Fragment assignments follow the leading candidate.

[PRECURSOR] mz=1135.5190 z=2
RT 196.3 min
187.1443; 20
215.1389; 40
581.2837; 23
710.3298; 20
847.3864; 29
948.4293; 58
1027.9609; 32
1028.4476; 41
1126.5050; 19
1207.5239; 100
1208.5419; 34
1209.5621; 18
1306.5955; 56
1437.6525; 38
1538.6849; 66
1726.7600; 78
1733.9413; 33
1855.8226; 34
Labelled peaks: 187.14 a2; 215.14 b2; 581.28 y5; 710.33 y6; 847.39 y7; 948.43 y8; 1027.96 y18^2; 1126.51 precursor-NH3^2; 1207.52 y10; 1306.60 y11; 1437.65 y12; 1538.68 y13; 1726.76 y15; 1855.82 y16
ID: TLAQEGMTMVC(cam)VTHEMGFAR with an M+1 precursor, good
Chemical formula: C94H153N27O30S4 | Theoretical neutral mass: 2268.0160 Da | Matched intensity: 83%

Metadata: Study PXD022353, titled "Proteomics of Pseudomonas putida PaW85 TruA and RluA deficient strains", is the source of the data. The sample was prepared from Pseudomonas putida KT2440. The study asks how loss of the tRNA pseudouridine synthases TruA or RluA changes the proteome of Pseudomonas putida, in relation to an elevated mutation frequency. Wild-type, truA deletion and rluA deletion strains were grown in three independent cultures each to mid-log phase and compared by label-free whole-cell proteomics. Recorded for this sample: strain: PaW85 (KT2440 isogenic); material: whole cells; genotype: wild type; medium: M9 glucose + casamino acids; time: mid-log phase. Proteolysis: trypsin. Source instrument: LTQ Orbitrap XL.